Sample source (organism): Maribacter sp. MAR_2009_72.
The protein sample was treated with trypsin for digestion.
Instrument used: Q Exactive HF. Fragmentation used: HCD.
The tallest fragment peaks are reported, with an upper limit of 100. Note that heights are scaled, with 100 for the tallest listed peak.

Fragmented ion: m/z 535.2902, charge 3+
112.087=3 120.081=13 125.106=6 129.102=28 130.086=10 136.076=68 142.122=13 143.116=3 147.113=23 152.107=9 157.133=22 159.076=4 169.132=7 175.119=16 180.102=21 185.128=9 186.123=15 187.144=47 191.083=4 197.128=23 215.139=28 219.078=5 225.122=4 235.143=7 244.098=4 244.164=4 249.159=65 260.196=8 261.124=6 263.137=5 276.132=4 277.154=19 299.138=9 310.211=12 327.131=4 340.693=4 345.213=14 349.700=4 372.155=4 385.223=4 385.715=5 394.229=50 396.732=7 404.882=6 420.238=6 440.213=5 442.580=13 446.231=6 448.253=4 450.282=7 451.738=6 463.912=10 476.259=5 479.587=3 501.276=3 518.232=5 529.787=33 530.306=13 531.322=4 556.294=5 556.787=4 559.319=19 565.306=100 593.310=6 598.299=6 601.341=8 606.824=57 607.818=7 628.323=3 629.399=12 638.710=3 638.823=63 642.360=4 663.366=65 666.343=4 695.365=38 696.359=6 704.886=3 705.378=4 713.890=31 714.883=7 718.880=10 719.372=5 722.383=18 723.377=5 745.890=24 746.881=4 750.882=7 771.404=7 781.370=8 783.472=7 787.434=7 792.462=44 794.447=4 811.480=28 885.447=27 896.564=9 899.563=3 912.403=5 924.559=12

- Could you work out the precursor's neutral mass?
  Mass (neutral) 1602.849 Da, computed as (m/z − 1.00728) × 3.

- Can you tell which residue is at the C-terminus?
  Arginine [R].

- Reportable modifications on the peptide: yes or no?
  Yes, the following: oxidation on M4.

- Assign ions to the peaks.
  y(1) at 175.119, y(6)++ at 394.229, y(7)++ at 451.738, y(8)++ at 501.276, y(9)++ at 529.787, y(10)++ at 565.306, y(11)++ at 638.823, y(12)++ at 695.365, y(12)+++ at 463.912, y(13)++ at 745.890, b(2) at 215.139, y(5)-NH3 at 642.360, y(6)-H2O++ at 385.223, y(6)-NH3++ at 385.715, y(7)-NH3 at 885.447, y(10)-NH3++ at 556.787, y(11)-CH4SO++ at 606.824, y(12)-CH4SO++ at 663.366, y(13)-CH4SO++ at 713.890, b(2)-H2O at 197.128, b(3)-H2O at 310.211, a(2) at 187.144, imm(R-NH3) at 112.087

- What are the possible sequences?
  * LTLM(ox)AGVDQSQLRR (0.99)